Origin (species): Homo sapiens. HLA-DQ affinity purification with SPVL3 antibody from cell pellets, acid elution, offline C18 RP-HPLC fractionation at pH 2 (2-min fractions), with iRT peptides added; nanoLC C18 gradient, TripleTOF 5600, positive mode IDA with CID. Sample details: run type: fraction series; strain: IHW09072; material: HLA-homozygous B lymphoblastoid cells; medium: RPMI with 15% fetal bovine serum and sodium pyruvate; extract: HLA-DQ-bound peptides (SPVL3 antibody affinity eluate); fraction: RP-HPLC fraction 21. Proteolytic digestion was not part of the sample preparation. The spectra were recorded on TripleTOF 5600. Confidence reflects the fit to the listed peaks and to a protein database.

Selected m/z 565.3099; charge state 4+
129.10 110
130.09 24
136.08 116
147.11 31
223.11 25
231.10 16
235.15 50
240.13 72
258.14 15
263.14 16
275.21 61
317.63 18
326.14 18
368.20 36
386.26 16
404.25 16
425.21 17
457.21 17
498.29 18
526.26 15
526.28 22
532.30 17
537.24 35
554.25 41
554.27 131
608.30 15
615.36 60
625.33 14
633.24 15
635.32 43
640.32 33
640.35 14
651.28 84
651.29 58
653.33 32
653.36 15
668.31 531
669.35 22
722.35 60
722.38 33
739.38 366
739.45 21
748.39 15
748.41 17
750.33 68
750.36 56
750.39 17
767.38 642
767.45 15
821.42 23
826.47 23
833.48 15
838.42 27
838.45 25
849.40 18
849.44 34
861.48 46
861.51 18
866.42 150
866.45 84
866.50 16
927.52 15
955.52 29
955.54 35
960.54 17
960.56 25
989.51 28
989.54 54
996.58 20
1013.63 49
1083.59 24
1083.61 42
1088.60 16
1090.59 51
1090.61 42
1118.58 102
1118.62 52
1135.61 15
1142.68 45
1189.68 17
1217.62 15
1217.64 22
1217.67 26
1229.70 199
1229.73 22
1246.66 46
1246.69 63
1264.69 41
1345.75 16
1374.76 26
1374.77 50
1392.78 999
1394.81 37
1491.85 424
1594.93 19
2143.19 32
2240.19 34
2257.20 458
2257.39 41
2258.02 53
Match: NPRGENVVYSEVRIIQEKK (prob. 0.99)
Mods: none
Elemental formula: C98H164N30O31
Species: Homo sapiens
Measured neutral mass: 2257.210 Da
Residues the ladder does not order: N1-R3, G4-E5, V12-I15
Identified fragments: 147.11 (y1+) | 275.21 (y2+) | 404.25 (y3+) | 532.30 (y4+) | 1013.63 (y8+) | 1142.68 (y9+) | 1229.73 (y10+) | 615.36 (y10++) | 1392.78 (y11+) | 1491.85 (y12+) | 368.20 (b3+) | 554.27 (b5+) | 668.31 (b6+) | 767.38 (b7+) | 866.45 (b8+) | 129.10 (y1-H2O+) | 130.09 (y1-NH3+) | 258.14 (y4-NH3++) | 1374.77 (y11-H2O+) | 537.24 (b5-NH3+) | 651.29 (b6-NH3+) | 326.14 (b6-NH3++) | 750.36 (b7-NH3+) | 425.21 (b8-NH3++) | 526.28 (a5+) | 739.38 (a7+) | 838.45 (a8+) | 235.15 (int VY-CO) | 263.14 (int VY) | 457.21 (int RGEN) | 653.33 (int PRGENV) | 136.08 (Imm-Y)